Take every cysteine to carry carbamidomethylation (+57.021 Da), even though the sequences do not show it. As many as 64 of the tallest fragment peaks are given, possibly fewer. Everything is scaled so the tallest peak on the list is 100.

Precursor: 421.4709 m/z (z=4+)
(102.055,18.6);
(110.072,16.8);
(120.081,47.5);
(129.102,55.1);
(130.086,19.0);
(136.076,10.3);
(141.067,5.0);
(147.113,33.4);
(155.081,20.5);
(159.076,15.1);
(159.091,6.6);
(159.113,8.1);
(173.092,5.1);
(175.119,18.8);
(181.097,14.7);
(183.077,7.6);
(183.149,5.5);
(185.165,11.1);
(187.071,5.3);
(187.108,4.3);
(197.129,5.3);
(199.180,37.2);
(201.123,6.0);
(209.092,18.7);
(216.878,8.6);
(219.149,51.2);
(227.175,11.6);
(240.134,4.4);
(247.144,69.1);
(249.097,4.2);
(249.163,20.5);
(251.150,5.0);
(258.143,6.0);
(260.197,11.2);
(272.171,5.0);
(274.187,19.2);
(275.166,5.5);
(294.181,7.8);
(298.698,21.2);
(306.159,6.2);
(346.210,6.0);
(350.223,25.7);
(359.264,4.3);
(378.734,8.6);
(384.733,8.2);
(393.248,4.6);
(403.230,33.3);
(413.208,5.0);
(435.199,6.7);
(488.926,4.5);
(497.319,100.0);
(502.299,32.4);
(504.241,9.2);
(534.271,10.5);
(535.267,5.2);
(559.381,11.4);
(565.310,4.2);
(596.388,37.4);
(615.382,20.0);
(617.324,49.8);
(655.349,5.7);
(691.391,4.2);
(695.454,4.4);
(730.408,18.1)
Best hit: EAELKEAEKELHEK
Chance of being right: 60%
Identified fragments:
147.113 y1
413.208 y3
655.349 y5
129.102 y1-H2O
130.086 y1-NH3
258.143 y2-H2O
183.077 b2-H2O
102.055 a1
173.092 a2
110.072 imm(H)

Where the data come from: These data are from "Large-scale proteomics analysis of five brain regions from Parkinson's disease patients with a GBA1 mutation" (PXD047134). Material from Homo sapiens was analysed. Recorded for this sample: material: brain tissue; clinical group: idiopathic Parkinson's disease. The proteins underwent trypsin digestion. Note that the data were acquired on Q Exactive HF with HCD fragmentation.